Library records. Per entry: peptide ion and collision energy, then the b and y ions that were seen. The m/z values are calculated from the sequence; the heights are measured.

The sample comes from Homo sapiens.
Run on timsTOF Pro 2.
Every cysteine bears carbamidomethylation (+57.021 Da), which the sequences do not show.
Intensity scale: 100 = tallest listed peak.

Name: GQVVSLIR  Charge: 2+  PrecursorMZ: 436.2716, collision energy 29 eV
288.203 13 y2
401.287 11 y3
471.256 42 b5
488.319 63 y4
587.388 72 y5
686.456 100 y6

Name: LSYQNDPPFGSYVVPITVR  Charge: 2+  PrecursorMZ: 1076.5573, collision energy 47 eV
375.235 30 y3
488.319 19 y4
492.245 31 b4
585.372 100 y5
606.288 23 b5
684.440 30 y6
721.315 72 b6
783.509 22 y7
818.368 15 b7
946.572 21 y8
1033.604 20 y9
1062.489 29 b9
1090.625 26 y10
1119.510 3 b10
1206.543 13 b11
1334.747 15 y12
1431.799 15 y13
1546.826 20 y14
1567.743 19 b14

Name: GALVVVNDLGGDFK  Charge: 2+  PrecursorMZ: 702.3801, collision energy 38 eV
242.150 54 b3
294.181 15 y2
341.218 68 b4
409.208 22 y3
440.287 38 b5
466.230 15 y4
523.251 35 y5
539.355 9 b6
636.335 25 y6
751.362 31 y7
768.425 10 b8
865.405 92 y8
964.473 100 y9
1063.542 92 y10
1162.610 13 y11
1257.647 2 b13

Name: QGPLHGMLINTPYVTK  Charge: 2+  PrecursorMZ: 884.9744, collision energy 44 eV
248.160 100 y2
533.283 53 b5
607.345 7 y5
708.393 39 y6
721.345 34 b7
822.436 30 y7
935.520 42 y8
947.513 18 b9
1236.666 27 y11

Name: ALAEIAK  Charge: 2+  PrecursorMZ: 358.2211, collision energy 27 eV
331.234 92 y3
460.277 90 y4
498.292 72 b5
531.314 100 y5
569.329 9 b6
644.398 62 y6

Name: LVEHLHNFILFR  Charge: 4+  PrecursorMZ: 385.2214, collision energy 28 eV
322.187 71 y2
365.206 95 b6 2+
435.271 75 y3
479.261 71 b4
592.345 32 b5
729.404 38 b6
809.467 42 y6
843.447 100 b7
946.526 69 y7

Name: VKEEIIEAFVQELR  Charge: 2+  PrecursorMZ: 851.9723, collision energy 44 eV
288.203 33 y2
357.213 36 b3
417.246 30 y3
486.256 37 b4
545.304 19 y4
599.340 70 b5
644.373 65 y5
712.424 24 b6
791.441 30 y6
841.467 39 b7
862.478 91 y7
912.504 22 b8
991.521 89 y8
1059.572 24 b9
1104.605 100 y9
1158.641 14 b10
1217.689 41 y10
1286.699 7 b11
1346.731 18 y11
1475.774 19 y12

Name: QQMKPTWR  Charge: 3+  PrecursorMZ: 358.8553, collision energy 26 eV
280.153 74 y4 2+
361.198 40 y2
462.246 35 y3
559.299 100 y4
687.394 28 y5

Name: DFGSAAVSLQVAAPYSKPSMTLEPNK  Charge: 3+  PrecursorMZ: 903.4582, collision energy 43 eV
263.103 100 b2
358.208 7 y3
478.193 57 b5
549.230 38 b6
648.299 49 b7
735.331 58 b8
746.379 45 y13 2+
781.898 47 y14 2+
817.416 57 y15 2+
895.460 25 b18 2+
930.980 63 y17 2+
976.473 17 b10
987.522 68 y18 2+
1016.508 26 y9
1031.038 35 y19 2+
1080.572 40 y20 2+
1116.091 58 y21 2+
1151.609 50 y22 2+
1176.083 26 b23 2+
1223.636 58 y24 2+
1224.609 86 b24 2+

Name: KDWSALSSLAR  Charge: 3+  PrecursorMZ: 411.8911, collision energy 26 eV
244.129 40 b2
246.156 21 y2
359.240 8 y3
430.208 21 b3
446.272 29 y4
517.241 18 b4
533.304 100 y5
588.278 47 b5
646.388 13 y6
701.362 6 b6
717.425 14 y7

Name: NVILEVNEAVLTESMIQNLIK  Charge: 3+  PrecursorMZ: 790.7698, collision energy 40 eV
214.119 80 b2
260.197 46 y2
327.203 77 b3
440.287 39 b4
473.773 82 y8 2+
487.324 78 y4
569.329 68 b5
615.382 100 y5
668.398 43 b6
728.466 57 y6
782.441 33 b7
859.507 28 y7
911.483 60 b8
946.539 39 y8
982.520 36 b9
1075.582 60 y9
1081.589 59 b10
1176.629 39 y10
1194.673 21 b11
1289.713 38 y11
1295.721 50 b12
1388.782 54 y12

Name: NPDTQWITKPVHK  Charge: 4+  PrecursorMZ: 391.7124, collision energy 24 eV
284.172 36 y2
304.698 53 y5 2+
355.221 58 y6 2+
383.240 31 y3
411.763 62 y7 2+
428.178 100 b4
480.293 99 y4
556.236 46 b5
608.388 30 y5
709.436 69 y6
742.315 32 b6
822.520 28 y7
1008.599 24 y8

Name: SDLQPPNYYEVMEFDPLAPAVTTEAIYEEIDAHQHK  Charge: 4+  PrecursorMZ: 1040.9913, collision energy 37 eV
316.150 30 b3
444.209 37 b4
541.262 45 b5
620.326 51 y5
752.357 69 b7
1026.505 63 y18 2+
1062.024 94 y19 2+
1106.522 74 y9
1118.566 8 y20 2+
1167.092 88 y21 2+
1207.527 75 b10
1224.606 100 y22 2+
1298.140 95 y23 2+
1306.595 81 b11
1362.661 8 y24 2+